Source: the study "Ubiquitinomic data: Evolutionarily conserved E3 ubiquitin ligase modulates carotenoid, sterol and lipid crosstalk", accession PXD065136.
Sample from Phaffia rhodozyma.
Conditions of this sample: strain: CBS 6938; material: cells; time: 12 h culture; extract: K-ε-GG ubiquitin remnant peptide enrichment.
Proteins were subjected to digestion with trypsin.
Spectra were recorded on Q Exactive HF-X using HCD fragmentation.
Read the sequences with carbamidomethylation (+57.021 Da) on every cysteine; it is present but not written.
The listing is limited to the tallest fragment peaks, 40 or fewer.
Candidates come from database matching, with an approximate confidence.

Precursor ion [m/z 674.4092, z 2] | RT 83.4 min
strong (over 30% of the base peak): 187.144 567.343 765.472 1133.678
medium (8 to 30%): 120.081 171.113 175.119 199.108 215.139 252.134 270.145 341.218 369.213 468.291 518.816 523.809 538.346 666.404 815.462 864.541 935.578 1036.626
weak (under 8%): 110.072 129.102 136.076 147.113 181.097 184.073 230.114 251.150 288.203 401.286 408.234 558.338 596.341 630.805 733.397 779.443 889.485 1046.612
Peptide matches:
* TLPTAVVQHLLR (0.99)
Modifications: none; Elemental formula: C61H106N18O16; Precursor error: +0.3 ppm; Bond coverage: 10 of 11; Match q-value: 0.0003; Protein: Vacuolar assembly/sorting protein VPS8 (A0A0F7SKX7); Taxon: Phaffia rhodozyma; Observed mass: 1346.804 Da
Fragment ions: imm. H 110.072, internal-AV 171.113, y1 175.119, internal-PT-H2O 181.097, a2 187.144, internal-PT 199.108, b2 215.139, internal-HL 251.150, internal-PTA-H2O 252.134, internal-PTA 270.145, y2 288.203, internal-PTAV 369.213, y3 401.286, y8²⁺ 468.291, y9²⁺ 518.816, y4 538.346, y10-H2O²⁺ 558.338, y10²⁺ 567.343, internal-PTAVVQ 596.341, y5 666.404, y6 765.472, y7 864.541, y8 935.578, y9 1036.626, y10 1133.678